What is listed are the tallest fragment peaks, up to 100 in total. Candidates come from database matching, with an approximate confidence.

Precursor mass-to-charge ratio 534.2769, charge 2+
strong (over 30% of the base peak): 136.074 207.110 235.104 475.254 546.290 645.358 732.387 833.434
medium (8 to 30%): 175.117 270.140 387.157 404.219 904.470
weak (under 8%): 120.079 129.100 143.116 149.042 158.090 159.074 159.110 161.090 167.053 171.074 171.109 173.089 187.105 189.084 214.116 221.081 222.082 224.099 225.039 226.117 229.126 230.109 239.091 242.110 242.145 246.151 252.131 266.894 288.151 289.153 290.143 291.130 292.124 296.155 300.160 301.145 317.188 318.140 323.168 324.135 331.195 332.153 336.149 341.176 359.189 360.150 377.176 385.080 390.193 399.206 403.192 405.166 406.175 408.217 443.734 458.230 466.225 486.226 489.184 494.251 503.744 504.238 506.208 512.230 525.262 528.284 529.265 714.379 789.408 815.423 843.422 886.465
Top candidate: YATSVAASAAR
P(correct): 0.99
Modifications: none; Molecular formula: C45H74N14O16; Monoisotopic mass: 1066.5407 Da; Precursor mass error: -1.4 ppm; Share of listed intensity explained: 85%; Cleavages seen: 10 of 10; Observed mass: 1066.539 Da; Order taken from the database: none
Fragment matches:
136.074,Y immonium
143.116,internal-VA-CO
158.090,y1-NH3
159.074,internal-AS
159.110,internal-SV-CO
161.090,internal-TS-CO
171.074,internal-TS-H2O
171.109,internal-VA
173.089,internal-AT
175.117,y1
187.105,internal-SV
189.084,internal-TS
207.110,a2
229.126,y2-NH3
230.109,internal-AAS
235.104,b2
242.145,internal-VAA
246.151,y2
270.140,internal-TSV-H2O
288.151,internal-TSV
300.160,y3-NH3
301.145,internal-AASA
317.188,y3
318.140,b3-H2O
336.149,b3
359.189,internal-ATSV
404.219,y4
405.166,b4-H2O
408.217,y9-H2O 2+
443.734,y10-H2O 2+
458.230,y5-NH3
475.254,y5
504.238,b5-H2O
525.262,precursor-H2O 2+
528.284,y6-H2O
529.265,y6-NH3
546.290,y6
645.358,y7
714.379,y8-H2O
732.387,y8
815.423,y9-H2O
833.434,y9
886.465,y10-H2O
904.470,y10

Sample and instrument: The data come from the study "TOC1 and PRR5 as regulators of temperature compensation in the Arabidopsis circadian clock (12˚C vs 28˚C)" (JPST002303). Biological source: Arabidopsis thaliana. The protease used was trypsin. The spectra come from Orbitrap Exploris 480, and fragmentation was by HCD.